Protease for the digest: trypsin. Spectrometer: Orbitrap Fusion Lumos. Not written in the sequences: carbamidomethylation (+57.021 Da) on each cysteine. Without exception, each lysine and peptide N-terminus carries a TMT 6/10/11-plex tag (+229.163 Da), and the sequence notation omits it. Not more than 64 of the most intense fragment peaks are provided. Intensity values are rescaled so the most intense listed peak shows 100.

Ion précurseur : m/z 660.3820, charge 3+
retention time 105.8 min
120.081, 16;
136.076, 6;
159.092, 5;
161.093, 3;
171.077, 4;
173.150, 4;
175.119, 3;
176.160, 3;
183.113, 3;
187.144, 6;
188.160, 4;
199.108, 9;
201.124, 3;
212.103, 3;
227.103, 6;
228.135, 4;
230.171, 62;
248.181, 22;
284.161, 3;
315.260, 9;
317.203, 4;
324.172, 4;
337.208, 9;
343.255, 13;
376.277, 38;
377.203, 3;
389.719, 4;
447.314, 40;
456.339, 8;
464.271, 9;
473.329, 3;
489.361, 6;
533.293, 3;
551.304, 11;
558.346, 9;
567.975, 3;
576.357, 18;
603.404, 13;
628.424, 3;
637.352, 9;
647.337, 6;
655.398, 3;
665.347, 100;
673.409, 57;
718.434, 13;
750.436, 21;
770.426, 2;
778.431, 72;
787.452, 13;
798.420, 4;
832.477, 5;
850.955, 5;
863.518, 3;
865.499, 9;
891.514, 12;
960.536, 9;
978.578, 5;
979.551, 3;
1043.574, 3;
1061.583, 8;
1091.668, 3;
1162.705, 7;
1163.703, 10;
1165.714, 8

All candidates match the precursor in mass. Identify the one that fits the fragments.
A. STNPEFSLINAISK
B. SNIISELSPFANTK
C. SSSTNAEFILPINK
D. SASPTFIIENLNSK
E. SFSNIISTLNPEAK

SFSNIISTLNPEAK, choice E. The b and y ions that match come to 2 for A, 2 for B, 3 for C, 2 for D and 12 for E.

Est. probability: 0.99
Ions assigned: y1 = 376.277, y2 = 447.314, y3 = 576.357, y4 = 673.409, y4^2+ = 337.208, y5 = 787.452, b1 = 317.203, b2 = 464.271, b3 = 551.304, b4 = 665.347, b5 = 778.431, b6 = 891.514, y3-18 = 558.346, y4-18 = 655.398, y5-17 = 770.426, b3-18 = 533.293, b4-18 = 647.337, b7-18 = 960.536, b8-18 = 1061.583, a4 = 637.352, a5 = 750.436, a6 = 863.518, internal-IS-18 = 183.113, internal-PE-28 = 199.108, internal-IS = 201.124, internal-NP = 212.103, internal-PE = 227.103, internal-NI = 228.135, imm F = 120.081, cleaved tag = 230.171